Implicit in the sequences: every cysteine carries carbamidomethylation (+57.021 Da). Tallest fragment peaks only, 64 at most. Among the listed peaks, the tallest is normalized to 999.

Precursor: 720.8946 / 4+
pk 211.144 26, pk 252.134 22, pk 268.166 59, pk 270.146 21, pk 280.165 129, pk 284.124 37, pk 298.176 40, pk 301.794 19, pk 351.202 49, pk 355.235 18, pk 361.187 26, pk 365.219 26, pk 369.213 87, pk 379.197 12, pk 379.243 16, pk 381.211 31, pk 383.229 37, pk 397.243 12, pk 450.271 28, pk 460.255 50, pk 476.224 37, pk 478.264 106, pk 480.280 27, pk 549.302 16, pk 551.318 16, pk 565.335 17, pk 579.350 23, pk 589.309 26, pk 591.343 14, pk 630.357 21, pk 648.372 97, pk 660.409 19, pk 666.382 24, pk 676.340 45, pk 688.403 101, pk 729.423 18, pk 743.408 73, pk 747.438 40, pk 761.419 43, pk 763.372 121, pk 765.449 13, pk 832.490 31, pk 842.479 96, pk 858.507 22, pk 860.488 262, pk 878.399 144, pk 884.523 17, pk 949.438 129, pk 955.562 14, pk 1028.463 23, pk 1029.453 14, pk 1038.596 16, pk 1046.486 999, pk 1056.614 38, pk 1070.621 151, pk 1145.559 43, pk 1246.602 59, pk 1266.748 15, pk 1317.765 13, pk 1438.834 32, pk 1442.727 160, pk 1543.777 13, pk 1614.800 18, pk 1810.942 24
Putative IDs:
1. APTIPPPSVPIPVATPVTVPADSSIWDR (very strong, 99%)
Mods: none | Calculated monoisotopic mass: 2879.5433 Da | Explained intensity: 82% | Precursor neutral mass: 2879.549 Da
Assigned peaks:
pk 211.144 26 internal-IP, pk 252.134 22 b3-H2O, pk 268.166 59 internal-PVA, pk 270.146 21 b3, pk 280.165 129 internal-TPV-H2O, pk 284.124 37 internal-PAD, pk 298.176 40 internal-TPV, pk 301.794 19 unassigned, pk 351.202 49 unassigned, pk 355.235 18 a4, pk 361.187 26 unassigned, pk 365.219 26 b4-H2O, pk 369.213 87 internal-PVAT, pk 379.197 12 internal-PPPS, pk 379.243 16 unassigned, pk 381.211 31 internal-PPSV, pk 383.229 37 b4, pk 397.243 12 internal-SVPI, pk 450.271 28 unassigned, pk 460.255 50 unassigned, pk 476.224 37 y3, pk 478.264 106 internal-PPPSV, pk 480.280 27 b5, pk 549.302 16 unassigned, pk 551.318 16 unassigned, pk 565.335 17 internal-PVATPV, pk 579.350 23 internal-PIPVAT, pk 589.309 26 y4, pk 591.343 14 unassigned, pk 630.357 21 unassigned, pk 648.372 97 unassigned, pk 660.409 19 unassigned, pk 666.382 24 unassigned, pk 676.340 45 y5, pk 688.403 101 unassigned, pk 729.423 18 unassigned, pk 743.408 73 b8-H2O, pk 747.438 40 unassigned, pk 761.419 43 b8, pk 763.372 121 y6, pk 765.449 13 unassigned, pk 832.490 31 a9, pk 842.479 96 b9-H2O, pk 858.507 22 unassigned, pk 860.488 262 b9, pk 878.399 144 y7, pk 884.523 17 unassigned, pk 949.438 129 y8, pk 955.562 14 unassigned, pk 1028.463 23 unassigned, pk 1029.453 14 y9-NH3, pk 1038.596 16 unassigned, pk 1046.486 999 y9, pk 1056.614 38 unassigned, pk 1070.621 151 b11, pk 1145.559 43 y10, pk 1246.602 59 y11, pk 1266.748 15 b13, pk 1317.765 13 unassigned, pk 1438.834 32 b15, pk 1442.727 160 y13, pk 1543.777 13 y14, pk 1614.800 18 y15, pk 1810.942 24 y17

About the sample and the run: Sample from Sordaria macrospora. Conditions of this sample: strain: R19027 (wild type); genotype: wild type; genome: PRJNA391581; material: mycelium; time: 7 days; medium: BMM liquid medium; method: trypsin digestion, pH 8. The protease used was trypsin.